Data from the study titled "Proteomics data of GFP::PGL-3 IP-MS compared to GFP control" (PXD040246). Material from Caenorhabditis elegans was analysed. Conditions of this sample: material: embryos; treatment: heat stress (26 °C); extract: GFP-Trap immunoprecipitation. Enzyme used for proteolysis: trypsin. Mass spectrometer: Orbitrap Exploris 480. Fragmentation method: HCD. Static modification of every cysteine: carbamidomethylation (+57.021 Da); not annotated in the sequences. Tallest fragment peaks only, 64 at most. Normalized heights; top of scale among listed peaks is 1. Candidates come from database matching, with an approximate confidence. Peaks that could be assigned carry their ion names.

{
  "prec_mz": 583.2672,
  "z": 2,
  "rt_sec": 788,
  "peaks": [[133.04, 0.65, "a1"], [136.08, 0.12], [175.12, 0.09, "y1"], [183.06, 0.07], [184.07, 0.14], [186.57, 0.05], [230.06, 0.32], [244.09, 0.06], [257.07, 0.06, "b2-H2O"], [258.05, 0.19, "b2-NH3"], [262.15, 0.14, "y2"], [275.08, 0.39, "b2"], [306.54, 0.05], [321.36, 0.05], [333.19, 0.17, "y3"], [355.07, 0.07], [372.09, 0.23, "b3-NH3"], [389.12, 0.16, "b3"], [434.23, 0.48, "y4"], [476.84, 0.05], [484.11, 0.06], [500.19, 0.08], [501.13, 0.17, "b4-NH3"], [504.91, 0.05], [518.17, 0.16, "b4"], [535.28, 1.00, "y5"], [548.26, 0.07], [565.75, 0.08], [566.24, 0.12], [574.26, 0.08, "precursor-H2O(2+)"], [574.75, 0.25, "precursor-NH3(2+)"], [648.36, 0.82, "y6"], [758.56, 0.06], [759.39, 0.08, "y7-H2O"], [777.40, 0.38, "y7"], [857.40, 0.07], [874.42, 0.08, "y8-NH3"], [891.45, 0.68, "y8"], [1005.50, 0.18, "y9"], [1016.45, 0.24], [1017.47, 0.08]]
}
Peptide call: CNNELTTASR
Chance of being right: 0.99
Mods: only the fixed ones | Calculated mass: 1164.5193 Da | Precursor error: +0.4 ppm | Share of listed intensity explained: 77% | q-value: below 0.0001 | Observed mass: 1164.520 Da | Order not fixed by the main ion series: none